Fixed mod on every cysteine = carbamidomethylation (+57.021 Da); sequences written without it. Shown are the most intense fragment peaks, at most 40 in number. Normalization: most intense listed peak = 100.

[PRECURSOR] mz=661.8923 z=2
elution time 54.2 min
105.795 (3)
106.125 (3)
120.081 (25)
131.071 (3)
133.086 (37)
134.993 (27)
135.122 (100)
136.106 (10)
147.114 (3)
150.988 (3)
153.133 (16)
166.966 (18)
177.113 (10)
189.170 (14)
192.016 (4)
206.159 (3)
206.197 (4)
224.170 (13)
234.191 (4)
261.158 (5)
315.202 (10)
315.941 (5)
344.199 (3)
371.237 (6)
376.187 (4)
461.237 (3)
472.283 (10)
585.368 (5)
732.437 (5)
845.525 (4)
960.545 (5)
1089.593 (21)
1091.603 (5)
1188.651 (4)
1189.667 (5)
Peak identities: 153.133 is y1, 224.170 is y2, 371.237 is y3, 472.283 is y4, 585.368 is y5, 732.437 is y6, 845.525 is y7, 960.545 is y8, 1089.593 is y9, 1188.651 is y10, 234.191 is b2, 135.122 is y1-H2O, 136.106 is y1-NH3, 206.159 is y2-H2O, 461.237 is b4-NH3, 206.197 is a2, 376.187 is internal DLF, 120.081 is Imm-F
Best match: K[Label:13C(6)]VEDLFLTFAK[Label:13C(6)] (high, 99%)
Modified residues: a heavy SILAC label on K1 and a heavy SILAC label on K11
Theoretical neutral mass: 1321.7684 Da
Precursor mass error: +1.2 ppm
Explained intensity: 61%
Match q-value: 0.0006
Neutral mass: 1321.770 Da
Order not shown by the fragments: none

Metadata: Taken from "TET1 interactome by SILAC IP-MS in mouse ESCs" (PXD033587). The sample originates from Mus musculus. The sample: material: embryonic stem cells; silac mix: Tet1 FLAG IP (light) vs empty vector IP (heavy). Protein cleavage by trypsin. Mass spectrometer: LTQ Orbitrap Velos. Fragmentation method: HCD.